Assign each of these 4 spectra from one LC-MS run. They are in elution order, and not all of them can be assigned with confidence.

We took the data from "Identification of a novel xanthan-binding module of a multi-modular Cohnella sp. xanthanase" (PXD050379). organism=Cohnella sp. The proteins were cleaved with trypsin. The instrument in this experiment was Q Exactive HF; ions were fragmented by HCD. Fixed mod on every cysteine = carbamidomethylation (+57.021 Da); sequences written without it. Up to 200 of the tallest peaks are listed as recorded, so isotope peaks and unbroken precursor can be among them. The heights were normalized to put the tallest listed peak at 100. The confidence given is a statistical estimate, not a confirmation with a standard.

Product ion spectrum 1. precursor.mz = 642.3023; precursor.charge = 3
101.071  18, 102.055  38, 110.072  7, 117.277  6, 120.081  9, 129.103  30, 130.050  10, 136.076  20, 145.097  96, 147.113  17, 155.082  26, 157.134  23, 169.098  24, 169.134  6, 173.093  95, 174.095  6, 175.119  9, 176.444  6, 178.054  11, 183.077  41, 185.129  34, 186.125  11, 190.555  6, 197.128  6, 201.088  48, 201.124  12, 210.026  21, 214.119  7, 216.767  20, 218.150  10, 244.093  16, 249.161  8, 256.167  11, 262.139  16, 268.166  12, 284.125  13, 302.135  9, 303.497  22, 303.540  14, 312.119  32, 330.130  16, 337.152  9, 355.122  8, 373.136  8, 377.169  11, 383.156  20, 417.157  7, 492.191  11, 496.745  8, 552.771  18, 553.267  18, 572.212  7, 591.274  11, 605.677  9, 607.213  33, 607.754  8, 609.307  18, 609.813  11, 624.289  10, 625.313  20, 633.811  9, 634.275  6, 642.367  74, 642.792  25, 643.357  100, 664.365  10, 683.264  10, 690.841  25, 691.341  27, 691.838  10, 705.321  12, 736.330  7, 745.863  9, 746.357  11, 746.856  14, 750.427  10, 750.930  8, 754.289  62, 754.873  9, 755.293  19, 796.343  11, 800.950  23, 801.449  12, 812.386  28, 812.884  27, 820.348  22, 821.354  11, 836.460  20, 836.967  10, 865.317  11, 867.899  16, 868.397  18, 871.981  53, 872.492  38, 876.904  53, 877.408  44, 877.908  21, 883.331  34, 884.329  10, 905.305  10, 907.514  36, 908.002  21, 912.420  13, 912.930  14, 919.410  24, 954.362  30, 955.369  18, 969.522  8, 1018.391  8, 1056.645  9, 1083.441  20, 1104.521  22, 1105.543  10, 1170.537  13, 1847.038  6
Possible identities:
#1 TAEDQYIGKVN(+0.98)NTEEGR | probable
Fragment annotation:
  175.119 y1
  591.274 y5
  705.321 y6
  820.348 y7
  919.410 y8
  1104.521 y10
  552.771 y10++
  609.307 y11++
  690.841 y12++
  754.873 y13++
  812.386 y14++
  876.904 y15++
  912.420 y16++
  173.093 b2
  302.135 b3
  417.157 b4
  1105.543 b10
  745.863 y13-H2O++
  746.357 y13-NH3++
  867.899 y15-H2O++
  155.082 b2-H2O
  284.125 b3-H2O
  145.097 a2
  373.136 int. EDQ
  101.071 imm Q
  102.055 imm E
  136.076 imm Y
  174.095 b2 isotope
  553.267 y10++ isotope
  609.813 y11++ isotope
  691.341 y12++ isotope
  691.838 y12++ 2nd isotope
  746.856 y13-NH3++ isotope
  812.884 y14++ isotope
  821.354 y7 isotope
  868.397 y15-H2O++ isotope
  877.408 y15++ isotope
  877.908 y15++ 2nd isotope

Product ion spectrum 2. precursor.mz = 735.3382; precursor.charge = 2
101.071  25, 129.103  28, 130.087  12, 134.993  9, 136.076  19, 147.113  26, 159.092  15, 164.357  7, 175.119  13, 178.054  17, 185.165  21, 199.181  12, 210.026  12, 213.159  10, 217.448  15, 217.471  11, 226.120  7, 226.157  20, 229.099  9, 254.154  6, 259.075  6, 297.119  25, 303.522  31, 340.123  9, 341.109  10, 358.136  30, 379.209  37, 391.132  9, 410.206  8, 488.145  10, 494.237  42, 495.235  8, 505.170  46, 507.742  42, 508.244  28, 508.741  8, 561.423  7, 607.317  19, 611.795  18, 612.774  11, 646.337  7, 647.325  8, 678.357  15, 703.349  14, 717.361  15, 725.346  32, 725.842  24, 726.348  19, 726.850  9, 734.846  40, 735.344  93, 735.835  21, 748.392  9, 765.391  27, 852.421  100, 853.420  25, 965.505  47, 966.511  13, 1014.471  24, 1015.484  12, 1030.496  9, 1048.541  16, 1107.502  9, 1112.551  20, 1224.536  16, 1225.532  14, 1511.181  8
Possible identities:
#1 NDQM(+15.99)ISSALN(+0.98)GFR | confident
Fragment annotation:
  175.119 y1
  379.209 y3
  494.237 y4
  607.317 y5
  678.357 y6
  765.391 y7
  852.421 y8
  965.505 y9
  1112.551 y10
  358.136 b3
  505.170 b4
  1048.541 y10-CH4SO
  611.795 y11-H2O++
  340.123 b3-H2O
  341.109 b3-NH3
  488.145 b4-NH3
  101.071 imm Q
  853.420 y8 isotope
  966.511 y9 isotope

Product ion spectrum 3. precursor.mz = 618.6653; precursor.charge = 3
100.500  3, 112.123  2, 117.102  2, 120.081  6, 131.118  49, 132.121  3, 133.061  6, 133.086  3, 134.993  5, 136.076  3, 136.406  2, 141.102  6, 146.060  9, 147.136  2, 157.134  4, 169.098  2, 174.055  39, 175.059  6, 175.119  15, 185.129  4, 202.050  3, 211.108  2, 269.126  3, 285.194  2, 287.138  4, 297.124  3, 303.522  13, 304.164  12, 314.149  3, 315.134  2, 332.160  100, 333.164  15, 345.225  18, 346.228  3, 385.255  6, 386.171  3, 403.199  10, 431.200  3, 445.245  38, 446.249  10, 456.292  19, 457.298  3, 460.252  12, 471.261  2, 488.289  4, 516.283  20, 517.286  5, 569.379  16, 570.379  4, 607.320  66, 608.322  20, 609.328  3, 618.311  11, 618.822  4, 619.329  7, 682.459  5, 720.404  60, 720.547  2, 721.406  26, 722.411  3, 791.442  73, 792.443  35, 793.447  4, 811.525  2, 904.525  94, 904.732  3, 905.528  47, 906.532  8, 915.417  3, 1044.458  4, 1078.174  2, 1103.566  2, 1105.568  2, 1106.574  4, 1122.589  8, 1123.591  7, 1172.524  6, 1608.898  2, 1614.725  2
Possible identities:
#1 N(+0.98)GLSEHYLEQLIAPLR | likely
Fragment annotation:
  175.119 y1
  385.255 y3
  456.292 y4
  569.379 y5
  285.194 y5++
  682.459 y6
  915.417 b8
  1044.458 b9
  1172.524 b10
  136.076 imm Y
  457.298 y4 isotope
  570.379 y5 isotope

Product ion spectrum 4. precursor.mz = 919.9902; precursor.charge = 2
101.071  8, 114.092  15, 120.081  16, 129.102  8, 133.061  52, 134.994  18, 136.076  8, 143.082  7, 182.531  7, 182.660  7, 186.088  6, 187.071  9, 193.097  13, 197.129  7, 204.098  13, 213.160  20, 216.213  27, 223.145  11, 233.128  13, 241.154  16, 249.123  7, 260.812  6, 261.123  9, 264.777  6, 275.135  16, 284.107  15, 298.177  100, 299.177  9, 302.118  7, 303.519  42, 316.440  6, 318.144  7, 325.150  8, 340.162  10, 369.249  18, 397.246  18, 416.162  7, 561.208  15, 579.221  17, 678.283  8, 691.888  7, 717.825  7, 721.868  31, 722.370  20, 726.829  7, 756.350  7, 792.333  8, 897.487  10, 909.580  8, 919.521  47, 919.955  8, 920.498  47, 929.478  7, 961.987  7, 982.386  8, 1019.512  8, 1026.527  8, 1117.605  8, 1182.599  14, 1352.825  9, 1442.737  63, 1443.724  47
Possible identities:
#1 (+27.99)-IVGVPYGVEGFGLVYNK | unlikely
Fragment annotation:
  897.487 y8
  1026.527 y9
  1442.737 y13
  721.868 y13++
  241.154 b2
  298.177 b3
  397.246 b4
  129.102 y1-H2O
  223.145 b2-H2O
  114.092 a1
  213.160 a2
  369.249 a4
  187.071 int. EG
  197.129 int. VP
  233.128 int. PY-CO
  261.123 int. PY
  318.144 int. PYG
  120.081 imm F
  136.076 imm Y
  299.177 b3 isotope
  722.370 y13++ isotope